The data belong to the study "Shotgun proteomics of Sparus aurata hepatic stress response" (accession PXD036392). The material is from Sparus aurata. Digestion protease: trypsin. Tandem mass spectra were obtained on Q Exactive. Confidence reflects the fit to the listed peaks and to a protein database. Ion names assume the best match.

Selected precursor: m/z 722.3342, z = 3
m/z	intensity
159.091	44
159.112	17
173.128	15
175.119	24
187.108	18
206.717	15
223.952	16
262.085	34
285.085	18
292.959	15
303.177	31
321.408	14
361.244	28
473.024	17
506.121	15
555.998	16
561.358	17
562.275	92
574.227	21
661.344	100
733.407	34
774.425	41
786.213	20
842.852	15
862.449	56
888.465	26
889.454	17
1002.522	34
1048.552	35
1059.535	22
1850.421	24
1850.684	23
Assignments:
  159.091 imm(W)
  175.119 y1
  262.085 b2
  303.177 y2
  562.275 y4
  574.227 b5-H2O
  661.344 y5
  774.425 y6
  888.465 y7
  1002.522 y8
  1059.535 y9
Possible peptides: {"TC[+57.0215]QTTVNWDGNNLVC[+57.0215]VQR": "near certain, 99%"}
Mods: carbamidomethylation on C2 and carbamidomethylation on C15 | Chemical formula: C88H141N29O31S2 | Precursor mass error: +0.8 ppm | Matched intensity: 51% | Bonds covered: 9 of 17 | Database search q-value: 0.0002 | Organism: Sparus aurata
Further peaks fit a co-eluting peptide: VGGM[+15.9949]TKPTTLISVEGDTVTLK (3+), giving y3 361.244, y5 561.358, y7 733.407, y8 862.449, y10 1048.552